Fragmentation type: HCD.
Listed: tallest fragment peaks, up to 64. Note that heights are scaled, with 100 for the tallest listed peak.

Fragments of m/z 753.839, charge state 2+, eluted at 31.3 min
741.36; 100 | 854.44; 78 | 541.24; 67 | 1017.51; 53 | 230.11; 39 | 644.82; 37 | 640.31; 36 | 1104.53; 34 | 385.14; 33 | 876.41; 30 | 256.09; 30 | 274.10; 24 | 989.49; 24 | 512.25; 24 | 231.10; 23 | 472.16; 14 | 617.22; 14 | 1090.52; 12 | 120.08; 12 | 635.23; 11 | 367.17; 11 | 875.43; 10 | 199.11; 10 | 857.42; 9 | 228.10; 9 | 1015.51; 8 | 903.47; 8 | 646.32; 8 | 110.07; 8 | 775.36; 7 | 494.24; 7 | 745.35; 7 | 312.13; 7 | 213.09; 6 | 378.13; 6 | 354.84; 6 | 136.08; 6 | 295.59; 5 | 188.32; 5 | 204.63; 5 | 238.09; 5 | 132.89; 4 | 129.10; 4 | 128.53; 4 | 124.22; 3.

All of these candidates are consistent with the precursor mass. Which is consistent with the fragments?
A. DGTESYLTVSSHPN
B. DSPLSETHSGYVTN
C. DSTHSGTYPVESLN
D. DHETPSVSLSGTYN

A, which is DGTESYLTVSSHPN. How many b and y ions match? 9 for A, 0 for B, 0 for C and 1 for D.

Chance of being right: 0.99
Identified fragments:
  110.07 H immonium
  136.08 Y immonium
  213.09 y2-NH3
  230.11 y2
  231.10 int TE
  256.09 b3-H2O
  274.10 b3
  312.13 int SSH
  367.17 y3
  385.14 b4-H2O
  472.16 b5-H2O
  541.24 y5
  635.23 b6-H2O
  640.31 y6
  741.36 y7
  854.44 y8
  1017.51 y9
  1104.53 y10